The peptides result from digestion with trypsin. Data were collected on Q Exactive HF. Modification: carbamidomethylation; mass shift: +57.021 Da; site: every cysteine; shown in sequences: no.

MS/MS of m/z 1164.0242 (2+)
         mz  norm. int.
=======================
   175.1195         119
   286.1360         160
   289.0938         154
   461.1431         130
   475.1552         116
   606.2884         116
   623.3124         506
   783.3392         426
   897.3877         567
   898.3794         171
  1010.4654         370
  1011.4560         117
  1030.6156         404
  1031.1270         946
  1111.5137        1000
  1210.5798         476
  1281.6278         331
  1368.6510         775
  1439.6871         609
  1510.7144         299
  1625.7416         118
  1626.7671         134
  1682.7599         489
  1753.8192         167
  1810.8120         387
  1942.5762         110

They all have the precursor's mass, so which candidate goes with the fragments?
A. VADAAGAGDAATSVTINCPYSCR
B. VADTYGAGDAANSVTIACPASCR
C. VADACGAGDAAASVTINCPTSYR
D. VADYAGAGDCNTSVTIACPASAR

Result: C, VADACGAGDAAASVTINCPTSYR. Tally of matched b and y ions: 2 for A, 2 for B, 15 for C and 2 for D.

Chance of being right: 0.98
Peak assignments: 1111.5137 is y9, 1368.6510 is y12, 1439.6871 is y13, 897.3877 is y7, 623.3124 is y5, 1682.7599 is y16, 1210.5798 is y10, 783.3392 is y6, 1810.8120 is y18, 1010.4654 is y8, 1510.7144 is y14, 1753.8192 is y17, 286.1360 is b3, 289.0938 is int ACG, 175.1195 is y1, 1625.7416 is y15, 606.2884 is y5-NH3